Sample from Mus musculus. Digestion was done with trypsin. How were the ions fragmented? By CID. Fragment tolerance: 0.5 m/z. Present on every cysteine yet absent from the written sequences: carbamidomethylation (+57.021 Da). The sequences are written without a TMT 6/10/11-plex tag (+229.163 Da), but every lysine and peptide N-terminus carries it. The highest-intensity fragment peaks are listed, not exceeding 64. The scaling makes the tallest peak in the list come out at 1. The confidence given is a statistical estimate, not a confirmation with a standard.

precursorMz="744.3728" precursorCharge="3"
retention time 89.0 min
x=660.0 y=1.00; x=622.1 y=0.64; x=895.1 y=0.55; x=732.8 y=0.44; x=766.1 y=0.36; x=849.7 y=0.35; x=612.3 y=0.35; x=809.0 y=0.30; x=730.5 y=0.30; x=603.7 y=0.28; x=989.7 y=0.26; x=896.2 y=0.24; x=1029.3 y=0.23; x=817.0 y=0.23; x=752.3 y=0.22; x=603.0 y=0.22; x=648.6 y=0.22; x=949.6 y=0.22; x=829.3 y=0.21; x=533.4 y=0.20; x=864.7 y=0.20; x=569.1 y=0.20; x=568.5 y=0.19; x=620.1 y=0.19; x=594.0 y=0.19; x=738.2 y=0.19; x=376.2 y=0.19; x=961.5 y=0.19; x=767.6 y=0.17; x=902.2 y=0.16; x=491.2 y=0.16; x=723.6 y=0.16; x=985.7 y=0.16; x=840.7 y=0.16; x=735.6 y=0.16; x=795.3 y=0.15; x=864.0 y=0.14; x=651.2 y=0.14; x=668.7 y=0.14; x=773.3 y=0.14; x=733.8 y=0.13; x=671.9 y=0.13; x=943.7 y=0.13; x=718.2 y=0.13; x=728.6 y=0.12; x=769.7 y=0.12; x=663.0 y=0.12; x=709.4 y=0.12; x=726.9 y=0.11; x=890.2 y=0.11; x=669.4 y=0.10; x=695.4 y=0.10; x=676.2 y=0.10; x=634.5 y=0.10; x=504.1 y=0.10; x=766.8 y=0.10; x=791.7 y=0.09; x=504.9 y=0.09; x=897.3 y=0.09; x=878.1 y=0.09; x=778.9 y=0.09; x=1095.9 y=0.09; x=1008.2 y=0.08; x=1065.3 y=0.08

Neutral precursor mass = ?
Take the m/z, subtract 1.00728, multiply what remains by 3, and you get 2230.097 Da.

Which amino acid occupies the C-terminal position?
Arginine (R)

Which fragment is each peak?
y4	504.1
y5	651.2
y6	766.1
y7	895.1
y8	1008.2
b5	773.3
b6	902.2
b7	1065.3
b8^2	568.5
b9^2	612.3
b10^2	668.7
b4 or b10-H2O^2	660.0
y7 iso1	896.2

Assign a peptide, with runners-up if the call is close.
1. TDTLIEYASLEDFQNSR - 99%

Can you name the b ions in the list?
b5, b6, b7, b8, b9 and b10.

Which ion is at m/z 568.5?
m/z 568.5 is due to b8^2, that is, the first 8 residues (TDTLIEYA), charge 2+.